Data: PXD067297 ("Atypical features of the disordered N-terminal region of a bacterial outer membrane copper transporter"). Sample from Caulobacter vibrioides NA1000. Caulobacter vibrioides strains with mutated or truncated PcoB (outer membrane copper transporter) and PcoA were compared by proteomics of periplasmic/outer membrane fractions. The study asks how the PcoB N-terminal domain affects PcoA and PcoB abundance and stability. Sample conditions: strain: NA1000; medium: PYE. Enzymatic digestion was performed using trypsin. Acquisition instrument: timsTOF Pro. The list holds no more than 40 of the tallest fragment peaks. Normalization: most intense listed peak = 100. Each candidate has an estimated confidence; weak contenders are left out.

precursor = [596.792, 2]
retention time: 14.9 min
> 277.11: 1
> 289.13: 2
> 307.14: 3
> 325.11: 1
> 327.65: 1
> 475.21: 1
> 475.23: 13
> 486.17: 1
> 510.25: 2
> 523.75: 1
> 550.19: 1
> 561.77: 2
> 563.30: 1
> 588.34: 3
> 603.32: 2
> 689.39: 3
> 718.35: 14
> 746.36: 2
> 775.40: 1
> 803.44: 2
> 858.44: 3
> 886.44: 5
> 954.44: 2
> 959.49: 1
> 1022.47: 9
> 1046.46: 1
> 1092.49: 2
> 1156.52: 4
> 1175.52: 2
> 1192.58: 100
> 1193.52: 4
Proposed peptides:
#1 AVFERDPAC[+57.0215]K 0.99
Chemical formula: C51H81N15O16S
Theoretical neutral mass: 1191.5706 Da
Intensity explained: 77%
Backbone bonds with an ion: 5 of 9
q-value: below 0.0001
Source protein: Serine acetyltransferase (CCNA_02734, A0A0H3CBB9)
Organism: Caulobacter vibrioides
Measured neutral mass: 1191.569 Da
Stretches of unproven order: A1-V2, F3-E4, P7-A8, C9-K10
Explained peaks: y2 307.14, y4 475.23, y6 746.36, y8 1022.47, b5 603.32, b6 718.35, b8 886.44, prec 1192.58